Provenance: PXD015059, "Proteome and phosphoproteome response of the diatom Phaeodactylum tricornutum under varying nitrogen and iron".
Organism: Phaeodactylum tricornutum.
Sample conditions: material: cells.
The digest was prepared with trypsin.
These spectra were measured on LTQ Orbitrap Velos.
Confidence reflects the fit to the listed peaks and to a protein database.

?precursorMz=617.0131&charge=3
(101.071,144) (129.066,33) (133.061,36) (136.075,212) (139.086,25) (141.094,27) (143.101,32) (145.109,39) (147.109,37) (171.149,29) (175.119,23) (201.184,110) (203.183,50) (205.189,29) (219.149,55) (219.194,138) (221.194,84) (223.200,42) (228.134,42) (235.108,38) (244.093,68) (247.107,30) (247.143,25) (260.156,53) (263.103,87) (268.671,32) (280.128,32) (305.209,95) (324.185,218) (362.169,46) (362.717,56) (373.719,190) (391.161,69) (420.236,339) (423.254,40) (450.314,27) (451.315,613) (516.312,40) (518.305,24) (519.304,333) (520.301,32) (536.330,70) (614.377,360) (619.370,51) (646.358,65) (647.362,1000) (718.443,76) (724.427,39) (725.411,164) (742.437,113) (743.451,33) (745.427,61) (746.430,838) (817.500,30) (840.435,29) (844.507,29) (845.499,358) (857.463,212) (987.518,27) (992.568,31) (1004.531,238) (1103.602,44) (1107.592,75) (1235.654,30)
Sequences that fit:
* [+304.2054]-DVQVVFDQYK[+304.2054] | 99%
Mods: an iTRAQ 8-plex tag on the N-terminus and an iTRAQ 8-plex tag on K10 | Elemental formula: C71[13C]14H133N19[15N]2O24 | Backbone bonds with an ion: 9 of 9 | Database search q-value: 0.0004 | Taxon: Phaeodactylum tricornutum | Precursor neutral mass: 1848.017 Da
Marked peaks: Imm-Q 101.07, Imm-Y 136.08, int VF-CO 219.15, int VQ 228.13, int FD-CO 235.11, int DQ 244.09, int VF 247.14, int FD 263.10, cleaved tag 305.21, int VFD 362.17, int FDQ 391.16, b1 420.24, y1 451.32, b2 519.30, y2 614.38, a3 619.37, b3 647.36, y3-H2O 724.43, y3-NH3 725.41, y3 742.44, b4 746.43, a5 817.50, y4-NH3 840.44, b5 845.50, y4 857.46, b6 992.57, y5 1004.53, y6 1103.60, b7 1107.59, b8 1235.65